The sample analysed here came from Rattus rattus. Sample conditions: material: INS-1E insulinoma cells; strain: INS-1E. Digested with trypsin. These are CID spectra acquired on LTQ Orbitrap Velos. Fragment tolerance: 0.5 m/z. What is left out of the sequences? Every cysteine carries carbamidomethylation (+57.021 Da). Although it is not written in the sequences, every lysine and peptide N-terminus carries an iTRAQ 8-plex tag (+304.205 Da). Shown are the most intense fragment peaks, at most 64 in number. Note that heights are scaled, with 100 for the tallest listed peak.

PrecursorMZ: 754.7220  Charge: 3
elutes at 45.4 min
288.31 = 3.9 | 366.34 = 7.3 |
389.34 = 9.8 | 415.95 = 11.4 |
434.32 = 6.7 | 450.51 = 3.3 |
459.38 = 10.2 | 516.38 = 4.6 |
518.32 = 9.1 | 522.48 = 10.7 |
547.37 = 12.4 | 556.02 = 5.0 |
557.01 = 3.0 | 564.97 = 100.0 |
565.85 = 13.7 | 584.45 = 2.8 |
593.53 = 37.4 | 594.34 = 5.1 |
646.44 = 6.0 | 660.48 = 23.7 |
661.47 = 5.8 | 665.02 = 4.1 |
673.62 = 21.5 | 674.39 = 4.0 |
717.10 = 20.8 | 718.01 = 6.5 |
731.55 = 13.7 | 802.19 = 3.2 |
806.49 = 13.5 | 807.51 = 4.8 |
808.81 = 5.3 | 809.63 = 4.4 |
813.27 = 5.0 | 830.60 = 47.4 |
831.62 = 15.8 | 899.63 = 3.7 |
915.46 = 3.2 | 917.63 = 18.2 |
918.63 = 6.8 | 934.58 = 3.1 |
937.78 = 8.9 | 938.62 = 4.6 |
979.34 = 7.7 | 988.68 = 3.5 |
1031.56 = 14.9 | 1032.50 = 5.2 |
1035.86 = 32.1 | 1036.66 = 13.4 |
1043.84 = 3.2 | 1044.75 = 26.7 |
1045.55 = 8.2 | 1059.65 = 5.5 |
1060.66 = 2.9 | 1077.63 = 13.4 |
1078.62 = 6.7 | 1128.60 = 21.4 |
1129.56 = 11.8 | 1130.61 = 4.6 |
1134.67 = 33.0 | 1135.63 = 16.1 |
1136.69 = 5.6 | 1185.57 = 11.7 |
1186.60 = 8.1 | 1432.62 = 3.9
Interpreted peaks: 288.31: y2+, 389.34: y3+, 518.32: y4+, 646.44: y5+, 806.49: y6+, 934.58: y7+, 1031.56: y8+, 516.38: y8++, 1128.60: y9+, 564.97: y9++, 1185.57: y10+, 593.53: y10++, 673.62: y11++, 1432.62: y12+, 717.10: y12++, 802.19: y14++, 434.32: b1+, 547.37: b2+, 660.48: b3+, 731.55: b4+, 830.60: b5+, 415.95: b5++, 917.63: b6+, 459.38: b6++, 1077.63: b7+, 1134.67: b8+, 937.78: b14++, 1044.75: b16++, 584.45: y10-H2O++, 899.63: b6-H2O+, 1059.65: b7-H2O+, 1035.86: b16-H2O++, 661.47: b3+ isotope, 807.51: y6+ isotope, 831.62: b5+ isotope, 918.63: b6+ isotope, 1032.50: y8+ isotope, 1060.66: b7-H2O+ isotope, 1078.62: b7+ isotope, 1129.56: y9+ isotope, 1135.63: b8+ isotope, 1186.60: y10+ isotope
Assignment: EIIAVSCGPPQCQETIR [99%]
Modifications: only the fixed ones
Calculated monoisotopic mass: 2261.1451 Da
Cleavages seen: 16 of 16
Source protein: Electron transfer flavoprotein subunit beta (Etfb, Q68FU3)
Protein positions: 60-76
Precursor neutral mass: 2261.144 Da
Residues the ladder does not order: none